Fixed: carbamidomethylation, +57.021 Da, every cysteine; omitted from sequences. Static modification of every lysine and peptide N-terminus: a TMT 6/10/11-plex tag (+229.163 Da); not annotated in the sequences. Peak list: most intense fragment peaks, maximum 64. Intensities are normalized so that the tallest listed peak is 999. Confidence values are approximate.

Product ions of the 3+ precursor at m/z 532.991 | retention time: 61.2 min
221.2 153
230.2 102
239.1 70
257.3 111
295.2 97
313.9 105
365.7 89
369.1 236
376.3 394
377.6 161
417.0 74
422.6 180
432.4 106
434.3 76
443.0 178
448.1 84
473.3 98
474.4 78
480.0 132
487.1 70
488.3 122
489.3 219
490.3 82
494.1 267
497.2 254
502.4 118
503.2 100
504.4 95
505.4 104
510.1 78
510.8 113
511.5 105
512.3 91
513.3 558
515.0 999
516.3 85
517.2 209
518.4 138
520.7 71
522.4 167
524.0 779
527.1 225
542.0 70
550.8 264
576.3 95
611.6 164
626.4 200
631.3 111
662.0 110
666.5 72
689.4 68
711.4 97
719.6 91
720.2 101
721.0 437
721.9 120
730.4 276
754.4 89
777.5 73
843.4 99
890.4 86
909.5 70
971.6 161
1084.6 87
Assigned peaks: y1 +K = 376.3 | y2 +H = 513.3 | y2^2 = 257.3 | y3 +I = 626.4 | y3^2 = 313.9 | y4 +Q = 754.4 | y5^2 +L = 434.3 | b3 +TWN = 631.3 | b4 +V = 730.4 | b4^2 = 365.7 | b5 +L = 843.4 | b5^2 = 422.6 | b6 +Q = 971.6 | b7 +I = 1084.6 | b8^2 +H = 611.6 | a2 = 489.3 | precursor-18^3 = 527.1
Match: TWNVLQIHK
P(correct): 0.99
Cleavages seen: 6 of 8
Order not shown by the fragments: T1-N3

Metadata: The sample originates from Mus musculus. Conditions of this sample: strain: embryonic stem cells; material: cells; extract: CAPTURE2.0 biotin pull-down (biotinylated dCas9 with MIR-targeting sgRNAs). Proteolytic enzyme: trypsin. Fragmentation by CID; spectra measured on Orbitrap Eclipse. MS2 resolution: low (0.5 m/z tolerance).